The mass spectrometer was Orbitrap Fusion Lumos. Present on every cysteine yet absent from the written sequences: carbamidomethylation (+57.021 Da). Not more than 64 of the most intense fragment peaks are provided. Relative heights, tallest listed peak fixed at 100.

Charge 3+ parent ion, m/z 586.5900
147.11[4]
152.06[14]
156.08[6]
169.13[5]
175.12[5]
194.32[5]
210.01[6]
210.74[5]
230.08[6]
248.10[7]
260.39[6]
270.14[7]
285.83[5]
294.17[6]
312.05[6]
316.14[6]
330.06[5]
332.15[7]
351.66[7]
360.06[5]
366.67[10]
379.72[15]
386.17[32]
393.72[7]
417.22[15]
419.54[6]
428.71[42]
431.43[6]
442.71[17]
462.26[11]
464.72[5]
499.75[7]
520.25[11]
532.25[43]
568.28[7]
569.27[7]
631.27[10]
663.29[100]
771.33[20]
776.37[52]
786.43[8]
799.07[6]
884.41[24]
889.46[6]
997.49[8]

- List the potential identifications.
  RHS(+79.97)VAAS(+79.97)LLMDNQR
ID confidence: secure

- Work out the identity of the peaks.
  175.12 -> y1, 230.08 -> internal-DN, 294.17 -> b2, 316.14 -> b5^2, 332.15 -> y5^2, 351.66 -> b6^2, 386.17 -> b7-98^2, 417.22 -> y3, 442.71 -> b8-98^2, 462.26 -> b4-98, 532.25 -> y4, 631.27 -> b5, 663.29 -> y5, 771.33 -> b7-98, 776.37 -> y6, 884.41 -> b8-98, 889.46 -> y7, 997.49 -> b9-98